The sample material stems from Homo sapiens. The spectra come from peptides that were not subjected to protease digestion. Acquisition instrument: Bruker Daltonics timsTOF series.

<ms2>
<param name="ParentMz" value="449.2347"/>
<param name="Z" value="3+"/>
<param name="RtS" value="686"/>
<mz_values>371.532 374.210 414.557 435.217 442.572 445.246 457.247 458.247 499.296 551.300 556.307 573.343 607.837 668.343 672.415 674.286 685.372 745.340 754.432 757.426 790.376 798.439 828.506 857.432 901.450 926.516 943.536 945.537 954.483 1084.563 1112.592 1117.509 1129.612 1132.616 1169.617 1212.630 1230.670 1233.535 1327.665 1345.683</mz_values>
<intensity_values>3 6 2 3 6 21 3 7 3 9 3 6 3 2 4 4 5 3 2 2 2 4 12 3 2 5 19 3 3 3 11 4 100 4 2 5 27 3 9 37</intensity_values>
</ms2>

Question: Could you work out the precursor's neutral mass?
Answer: The m/z less the proton mass (1.00728), all multiplied by 3, is 1344.682 Da.

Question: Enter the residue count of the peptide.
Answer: Residue count: 11.

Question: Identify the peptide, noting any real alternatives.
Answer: DTWDRVKAAQR, firm

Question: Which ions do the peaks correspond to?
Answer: 374.210: y3, 445.246: y4, 573.343: y5, 672.415: y6, 828.506: y7, 943.536: y8, 1129.612: y9, 1230.670: y10, 674.286: b5, 901.450: b7, 556.307: y5-NH3, 926.516: y8-NH3, 1112.592: y9-NH3, 1212.630: y10-H2O, 954.483: b8-H2O, 1345.683: prec, 499.296: DRVK internal

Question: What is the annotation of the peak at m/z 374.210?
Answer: You are looking at y3 at m/z 374.210, which corresponds to the last 3 residues (AQR), charge 1+.